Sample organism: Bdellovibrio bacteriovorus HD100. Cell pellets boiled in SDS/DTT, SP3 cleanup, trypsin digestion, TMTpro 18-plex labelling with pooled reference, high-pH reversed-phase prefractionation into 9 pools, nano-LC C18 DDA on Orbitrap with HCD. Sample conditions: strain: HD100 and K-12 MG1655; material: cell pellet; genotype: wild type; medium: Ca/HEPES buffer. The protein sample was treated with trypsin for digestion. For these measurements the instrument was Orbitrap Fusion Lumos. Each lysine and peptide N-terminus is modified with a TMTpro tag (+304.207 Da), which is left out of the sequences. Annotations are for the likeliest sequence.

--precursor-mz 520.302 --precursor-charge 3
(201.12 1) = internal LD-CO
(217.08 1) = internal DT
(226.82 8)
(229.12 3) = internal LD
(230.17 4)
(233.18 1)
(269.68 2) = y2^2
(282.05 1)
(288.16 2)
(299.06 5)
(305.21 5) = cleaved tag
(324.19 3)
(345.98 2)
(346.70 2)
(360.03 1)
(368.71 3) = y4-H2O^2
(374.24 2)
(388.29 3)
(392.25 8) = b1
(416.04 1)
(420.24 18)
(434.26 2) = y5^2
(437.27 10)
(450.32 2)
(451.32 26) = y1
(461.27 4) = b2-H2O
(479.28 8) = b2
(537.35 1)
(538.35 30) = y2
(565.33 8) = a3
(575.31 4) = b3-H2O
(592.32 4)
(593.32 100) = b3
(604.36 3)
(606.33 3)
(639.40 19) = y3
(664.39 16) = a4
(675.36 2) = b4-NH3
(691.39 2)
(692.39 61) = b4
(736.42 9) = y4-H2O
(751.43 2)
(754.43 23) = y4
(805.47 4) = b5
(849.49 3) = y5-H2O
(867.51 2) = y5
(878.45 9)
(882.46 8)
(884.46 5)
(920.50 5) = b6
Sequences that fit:
* SSNVLDTSK [0.99]
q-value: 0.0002 | Species: Bdellovibrio bacteriovorus | Neutral mass: 1557.884 Da